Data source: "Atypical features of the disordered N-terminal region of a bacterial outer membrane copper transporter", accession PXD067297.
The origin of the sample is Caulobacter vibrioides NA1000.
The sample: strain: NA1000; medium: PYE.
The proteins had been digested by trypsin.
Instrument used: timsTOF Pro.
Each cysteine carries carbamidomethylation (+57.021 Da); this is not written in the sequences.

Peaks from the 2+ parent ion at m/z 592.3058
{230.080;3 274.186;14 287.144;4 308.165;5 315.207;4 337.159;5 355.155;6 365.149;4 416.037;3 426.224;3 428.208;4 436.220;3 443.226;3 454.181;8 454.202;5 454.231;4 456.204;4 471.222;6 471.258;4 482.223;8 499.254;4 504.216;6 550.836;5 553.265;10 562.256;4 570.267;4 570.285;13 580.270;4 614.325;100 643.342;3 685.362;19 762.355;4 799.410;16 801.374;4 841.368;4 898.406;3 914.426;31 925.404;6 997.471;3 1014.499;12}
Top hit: VAVDNAPQDVR
Confidence: high, 99%
Elemental formula: C49H82N16O18 | Calculated monoisotopic mass: 1182.5993 Da | Bonds covered: 5 of 10 | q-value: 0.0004 | Protein's organism: Caulobacter vibrioides | Neutral mass: 1182.597 Da
Matched peaks:
{230.080;3(unassigned) 274.186;14(y(2)) 287.144;4(unassigned) 308.165;5(unassigned) 315.207;4(unassigned) 337.159;5(unassigned) 355.155;6(unassigned) 365.149;4(unassigned) 416.037;3(unassigned) 426.224;3(unassigned) 428.208;4(unassigned) 436.220;3(unassigned) 443.226;3(unassigned) 454.181;8(unassigned) 454.202;5(unassigned) 454.231;4(unassigned) 456.204;4(unassigned) 471.222;6(unassigned) 471.258;4(a(5)) 482.223;8(b(5)-NH3) 499.254;4(b(5)) 504.216;6(unassigned) 550.836;5(unassigned) 553.265;10(b(6)-NH3) 562.256;4(unassigned) 570.267;4(unassigned) 570.285;13(b(6)) 580.270;4(unassigned) 614.325;100(y(5)) 643.342;3(unassigned) 685.362;19(y(6)) 762.355;4(unassigned) 799.410;16(y(7)) 801.374;4(unassigned) 841.368;4(unassigned) 898.406;3(unassigned) 914.426;31(y(8)) 925.404;6(unassigned) 997.471;3(unassigned) 1014.499;12(unassigned)}